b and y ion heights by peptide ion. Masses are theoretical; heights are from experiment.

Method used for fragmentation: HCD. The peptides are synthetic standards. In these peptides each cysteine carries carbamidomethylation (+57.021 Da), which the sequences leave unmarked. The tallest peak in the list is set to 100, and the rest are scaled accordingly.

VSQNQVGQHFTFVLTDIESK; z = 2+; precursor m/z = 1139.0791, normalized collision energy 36
147.113,32% (y1)
187.108,7% (b2)
234.145,100% (y2)
363.187,32% (y3)
429.209,16% (b4)
476.271,34% (y4)
557.268,25% (b5)
591.298,20% (y5)
692.346,28% (y6)
805.430,24% (y7)
904.499,15% (y8)
978.475,19% (b9)
1125.544,9% (b10)
1152.615,11% (y10)
1226.591,6% (b11)
1299.683,7% (y11)
1373.660,12% (b12)
1472.728,9% (b13)

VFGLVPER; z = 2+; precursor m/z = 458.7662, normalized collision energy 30
175.119,8% (y1)
247.144,11% (b2)
304.162,13% (y2)
304.166,13% (b3)
401.214,27% (y3)
409.232,1% (y7++)
417.250,3% (b4)
500.283,20% (y4)
613.367,8% (y5)
613.371,8% (b6)
670.388,100% (y6)
817.457,20% (y7)

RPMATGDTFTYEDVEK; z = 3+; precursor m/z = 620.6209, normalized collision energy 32
147.113,22% (y1)
254.161,9% (b2)
276.155,20% (y2)
279.147,2% (b5++)
365.171,5% (b7++)
375.224,21% (y3)
385.202,10% (b3)
391.682,6% (y6++)
415.695,24% (b8++)
442.206,5% (y7++)
456.239,26% (b4)
490.251,28% (y4)
539.753,10% (b10++)
557.286,19% (b5)
566.264,1% (y9++)
614.308,22% (b6)
619.293,56% (y5)
729.335,100% (b7)
782.357,77% (y6)
830.383,83% (b8)
883.404,88% (y7)
977.451,20% (b9)
1030.473,13% (y8)
1078.499,5% (b10)
1131.520,1% (y9)

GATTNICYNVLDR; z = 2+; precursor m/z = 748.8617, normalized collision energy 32
129.066,4% (b2)
175.119,20% (y1)
230.114,8% (b3)
290.146,9% (y2)
331.161,1% (b4)
403.230,14% (y3)
445.204,2% (b5)
470.221,2% (y7++)
502.298,7% (y4)
526.763,1% (y8++)
558.288,5% (b6)
616.341,18% (y5)
718.319,1% (b7)
779.405,31% (y6)
939.435,100% (y7)
1052.519,33% (y8)
1094.494,1% (b10)
1166.562,27% (y9)
1267.610,9% (y10)
1368.658,2% (y11)

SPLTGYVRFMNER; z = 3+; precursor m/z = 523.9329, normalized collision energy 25
175.119,11% (y1)
185.092,13% (b2)
298.176,9% (b3)
304.162,5% (y2)
399.224,6% (b4)
476.245,1% (y7++)
557.777,2% (y8++)
586.287,45% (y9++)
636.811,100% (y10++)
693.353,71% (y11++)
741.880,6% (y12++)

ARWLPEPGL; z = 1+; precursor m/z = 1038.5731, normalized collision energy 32
189.123,4% (y2)
228.146,17% (b2)
286.176,93% (y3)
414.225,10% (b3)
512.271,41% (y5)
527.309,33% (b4)
624.362,4% (b5)
625.356,7% (y6)
753.404,100% (b6)

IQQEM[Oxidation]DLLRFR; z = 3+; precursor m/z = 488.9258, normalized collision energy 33
175.119,19% (y1)
239.648,2% (y3++)
242.150,28% (b2)
296.190,4% (y4++)
322.187,10% (y2)
352.732,64% (y5++)
370.208,2% (b3)
410.245,17% (y6++)
478.288,3% (y3)
483.763,24% (y7++)
548.284,37% (y8++)
572.295,50% (b9++)
612.314,100% (y9++)
676.343,68% (y10++)
704.457,14% (y5)
819.484,3% (y6)

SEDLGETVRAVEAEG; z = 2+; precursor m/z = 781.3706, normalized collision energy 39
205.082,6% (y2)
217.082,79% (b2)
276.119,2% (y3)
332.109,100% (b3)
445.193,2% (b4)
502.214,2% (b5)
579.293,2% (b11++)
731.368,12% (y7)
830.437,10% (y8)
931.484,24% (y9)
987.474,11% (b9)
1058.511,8% (b10)
1060.527,10% (y10)
1117.548,58% (y11)
1157.580,6% (b11)
1230.632,10% (y12)
1286.622,12% (b12)
1345.659,11% (y13)

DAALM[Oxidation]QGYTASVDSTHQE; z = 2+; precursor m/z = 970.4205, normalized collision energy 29
187.071,24% (b2)
258.108,100% (b3)
371.193,44% (b4)
413.178,39% (y3)
514.226,9% (y4)
518.228,24% (b5)
601.258,25% (y5)
646.286,10% (b6)
703.308,11% (b7)
716.285,41% (y6)
785.328,20% (y14++)
815.353,22% (y7)
841.870,7% (y15++)
866.371,9% (b8)
877.388,7% (y16++)
902.385,56% (y8)
967.419,5% (b9)
973.422,44% (y9)
1038.456,5% (b10)
1074.470,61% (y10)
1237.533,16% (y11)
1294.555,35% (y12)
1422.613,10% (y13)

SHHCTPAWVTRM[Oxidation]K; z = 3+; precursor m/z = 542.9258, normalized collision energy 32
147.113,40% (y1)
225.098,100% (b2)
396.166,17% (b7++)
489.206,20% (b8++)
502.771,35% (y8++)
551.297,67% (y4)
623.235,16% (b5)
650.365,55% (y5)
701.840,83% (y11++)
791.325,65% (b7)
836.445,46% (y6)
907.482,18% (y7)

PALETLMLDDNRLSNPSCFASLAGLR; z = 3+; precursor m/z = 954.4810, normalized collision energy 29
169.097,56% (b2)
175.119,18% (y1)
282.181,32% (b3)
411.224,31% (b4)
512.271,17% (b5)
589.803,11% (y11++)
625.356,17% (b6)
756.396,9% (b7)
834.483,13% (y8)
869.480,7% (b8)
881.954,52% (y16++)
939.468,29% (y17++)
994.514,11% (y9)
996.981,42% (y18++)
1053.523,56% (y19++)
1119.044,100% (y20++)
1175.586,41% (y21++)
1178.599,17% (y11)
1226.110,71% (y22++)
1290.631,51% (y23++)
1347.173,46% (y24++)
1382.692,19% (y25++)

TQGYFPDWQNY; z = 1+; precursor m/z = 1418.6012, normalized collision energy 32
182.081,15% (y1)
230.114,62% (b2)
287.135,55% (b3)
296.124,10% (y2)
424.183,22% (y3)
450.198,27% (b4)
597.267,15% (b5)
610.262,20% (y4)
822.342,100% (y6)
969.410,38% (y7)
995.426,11% (b8)

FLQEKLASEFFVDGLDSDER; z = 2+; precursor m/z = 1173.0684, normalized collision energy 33
175.119,18% (y1)
261.160,13% (b2)
304.162,68% (y2)
389.218,43% (b3)
506.221,44% (y4)
518.261,32% (b4)
621.247,11% (y5)
646.356,13% (b5)
759.440,47% (b6)
791.353,100% (y7)
830.477,30% (b7)
906.380,31% (y8)
914.442,11% (y16++)
917.509,9% (b8)
978.963,7% (y17++)
1005.448,23% (y9)
1042.992,8% (y18++)
1046.552,9% (b9)
1099.534,7% (y19++)
1152.517,29% (y10)
1193.620,6% (b10)
1299.585,40% (y11)
1428.628,19% (y12)
1515.660,36% (y13)
1586.697,43% (y14)
1699.781,22% (y15)
1827.876,3% (y16)

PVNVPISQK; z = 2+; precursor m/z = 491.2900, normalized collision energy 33
147.113,16% (y1)
197.128,30% (b2)
275.171,6% (y2)
311.171,60% (b3)
362.203,38% (y3)
410.240,16% (b4)
475.287,5% (y4)
507.293,4% (b5)
572.340,100% (y5)
620.377,2% (b6)
671.409,12% (y6)
707.409,1% (b7)
785.452,34% (y7)
884.520,14% (y8)